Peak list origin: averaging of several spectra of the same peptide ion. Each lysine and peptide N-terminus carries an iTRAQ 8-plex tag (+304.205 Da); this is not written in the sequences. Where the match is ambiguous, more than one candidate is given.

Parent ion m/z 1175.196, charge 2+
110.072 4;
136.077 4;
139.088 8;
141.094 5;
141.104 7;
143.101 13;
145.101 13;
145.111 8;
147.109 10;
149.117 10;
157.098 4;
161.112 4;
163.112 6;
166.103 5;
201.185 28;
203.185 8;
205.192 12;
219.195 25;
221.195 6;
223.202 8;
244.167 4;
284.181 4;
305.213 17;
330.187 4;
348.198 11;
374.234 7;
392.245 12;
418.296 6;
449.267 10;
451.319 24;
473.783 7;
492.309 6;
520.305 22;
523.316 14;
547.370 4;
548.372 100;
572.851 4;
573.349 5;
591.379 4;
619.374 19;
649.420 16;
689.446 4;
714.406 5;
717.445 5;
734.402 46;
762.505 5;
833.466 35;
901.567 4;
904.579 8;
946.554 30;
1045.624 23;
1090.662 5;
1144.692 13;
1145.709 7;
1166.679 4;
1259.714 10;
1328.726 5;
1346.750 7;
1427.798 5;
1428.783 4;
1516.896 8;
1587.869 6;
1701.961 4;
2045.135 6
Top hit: SGAVDVIVVDSVAALTPK 0.99
Theoretical neutral mass: 2348.3776 Da
Explained intensity: 58%
Peaks accounted for: y1 (451.32) | y2 (548.37) | y3 (649.42) | y4 (762.51) | y6 (904.58) | b1 (392.25) | b2 (449.27) | b3 (520.31) | b4 (619.37) | b5 (734.40) | b6 (833.47) | b7 (946.55) | b8 (1045.62) | b9 (1144.69) | b10 (1259.71) | b11 (1346.75) | b12-18 (1427.80) | a3 (492.31) | a4 (591.38) | p-17^2+ (1166.68) | cleaved tag (305.21) | b9 M+1 (1145.71) | b12-18 M+1 (1428.78)

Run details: The specimen is from Escherichia coli. Peptides were fragmented with HCD.